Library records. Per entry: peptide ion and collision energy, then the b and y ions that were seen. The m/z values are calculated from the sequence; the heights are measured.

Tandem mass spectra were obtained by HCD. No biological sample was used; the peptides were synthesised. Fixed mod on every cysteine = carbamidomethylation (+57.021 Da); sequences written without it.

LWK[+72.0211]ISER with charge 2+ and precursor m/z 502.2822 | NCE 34
175.119	21	y1
300.171	10	b2
304.162	2	y2
352.701	3	y5^2
391.194	21	y3
445.740	6	y6^2
500.287	8	b3
504.278	54	y4
704.394	100	y5
890.473	24	y6

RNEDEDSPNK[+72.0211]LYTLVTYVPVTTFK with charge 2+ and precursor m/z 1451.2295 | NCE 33
147.113	8	y1
271.151	2	b2
294.181	17	y2
395.229	18	y3
400.194	5	b3
496.277	30	y4
515.221	22	b4
595.345	2	y5
644.263	5	b5
692.398	100	y6
759.290	52	b6
767.344	9	b12^2
791.466	14	y7
817.868	9	b13^2
846.322	13	b7
874.410	4	b14^2
923.945	1	b15^2
954.529	4	y8
974.468	3	b16^2
1055.577	8	y9
1057.418	6	b9
1154.646	2	y10
1257.534	13	b10
1267.730	1	y11
1368.777	2	y12
1370.618	15	b11
1531.841	1	y13
1533.682	6	b12
1634.729	2	b13
1644.925	1	y14
1747.813	5	b14
1846.882	3	b15
1947.929	2	b16

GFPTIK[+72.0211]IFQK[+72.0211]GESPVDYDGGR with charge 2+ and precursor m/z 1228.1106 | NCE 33
175.119	14	y1
205.097	3	b2
232.140	4	y2
289.162	100	y3
302.150	4	b3
403.198	11	b4
404.189	16	y4
516.282	8	b5
567.252	90	y5
682.279	20	y6
716.398	14	b6
781.348	3	y7
829.482	10	b7
878.400	50	y8
965.432	45	y9
1094.475	10	y10
1151.496	92	y11
1351.612	48	y12
1479.671	30	y13
1626.739	63	y14
1739.823	44	y15
1939.940	21	y16

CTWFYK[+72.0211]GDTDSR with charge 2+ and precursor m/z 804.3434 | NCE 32
175.119	100	y1
262.151	53	y2
377.178	4	y3
425.699	1	y7^2
478.226	16	y4
507.230	4	y8^2
565.734	5	b8^2
593.253	5	y5
650.274	54	y6
673.804	1	y10^2
758.297	1	b5
850.390	38	y7
1013.453	50	y8
1015.434	1	b7
1160.522	38	y9
1346.601	19	y10

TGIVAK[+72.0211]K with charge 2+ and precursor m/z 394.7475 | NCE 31
147.113	14	y1
159.076	29	b2
259.171	3	y4^2
272.160	44	b3
315.713	6	y5^2
321.695	1	b6^2
344.224	1	y6^2
347.229	20	y2
371.229	15	b4
418.266	58	y3
442.266	2	b5
517.334	100	y4
630.419	22	y5
642.382	1	b6
687.440	23	y6

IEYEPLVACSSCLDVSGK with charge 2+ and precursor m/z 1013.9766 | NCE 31
147.113	71	y1
204.134	14	y2
243.134	95	b2
291.166	43	y3
390.235	10	y4
406.197	46	b3
505.262	20	y5
535.240	37	b4
556.739	2	y10^2
592.258	2	y11^2
618.346	15	y6
632.293	10	b5
745.377	5	b6
746.860	60	y14^2
778.376	10	y7
811.382	13	y15^2
844.445	23	b7
865.408	9	y8
952.440	14	y9
1112.471	42	y10
1183.508	88	y11
1282.577	36	y12
1395.661	5	y13
1409.608	2	b12
1492.713	100	y14
1784.819	2	y16

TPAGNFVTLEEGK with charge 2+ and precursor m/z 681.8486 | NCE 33
147.113	24	y1
199.108	61	b2
204.134	61	y2
270.145	38	b3
327.166	14	b4
333.177	42	y3
441.209	15	b5
462.219	42	y4
575.304	35	y5
588.278	13	b6
631.325	87	y12^2
676.351	92	y6
687.346	12	b7
775.420	64	y7
788.394	6	b8
901.478	4	b9
922.488	46	y8
1030.520	5	b10
1036.531	24	y9
1093.552	88	y10
1159.563	2	b11
1164.589	100	y11
1261.642	10	y12